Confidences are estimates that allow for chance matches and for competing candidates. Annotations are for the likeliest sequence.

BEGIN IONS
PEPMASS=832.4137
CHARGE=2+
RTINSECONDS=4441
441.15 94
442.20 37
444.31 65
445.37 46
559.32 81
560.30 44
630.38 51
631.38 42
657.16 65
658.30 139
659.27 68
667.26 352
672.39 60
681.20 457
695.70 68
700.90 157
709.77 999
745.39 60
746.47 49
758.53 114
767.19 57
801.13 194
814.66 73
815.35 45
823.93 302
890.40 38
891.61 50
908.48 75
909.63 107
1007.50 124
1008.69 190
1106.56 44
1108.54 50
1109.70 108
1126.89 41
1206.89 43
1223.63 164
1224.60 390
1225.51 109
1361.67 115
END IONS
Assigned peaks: {"709.77": "b11(2+)", "681.20": "b10(2+)", "1223.63": "b9", "658.30": "b4", "1007.50": "b7", "441.15": "y4", "559.32": "b3", "908.48": "b6", "659.27": "b4 iso1", "657.16": "y6", "745.39": "b5", "630.38": "a4", "1108.54": "b8", "890.40": "b6-H2O", "442.20": "y4 iso1"}
Plausible peptides:
* [+229.1629]-SLEVSYVTDHGPM (99%)
Modifications: a TMT 6/10/11-plex tag on the N-terminus; Molecular formula: C70[13C]4H115N16[15N]O24S; Theoretical neutral mass: 1662.8126 Da; Explained intensity: 47%; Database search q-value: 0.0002; Neutral mass: 1662.813 Da; Order not shown by the fragments: S1-E3, P12-M13

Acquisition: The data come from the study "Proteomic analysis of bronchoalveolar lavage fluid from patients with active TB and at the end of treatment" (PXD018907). The sample derives from Homo sapiens. Exploratory study of the host proteome in bronchoalveolar lavage fluid supernatant from tuberculosis patients, comparing active pretreatment TB cases with clinically cured patients at the end of standard 6-month therapy (one of whom later relapsed). All ten patient samples were multiplexed in a single TMT 10-plex set and fractionated into 10 fractions before LC-MS. Experimental condition: material: bronchoalveolar lavage fluid supernatant; mixed groups: active TB pretreatment and end of treatment in one TMT set; extract: albumin and IgG depleted, C18 StageTip fractionated peptides; fraction: fraction 3. Proteolytic enzyme: trypsin. Run on Orbitrap Fusion Lumos, fragmented with CID. Fragments were measured at unit resolution, so match them within 0.5 m/z.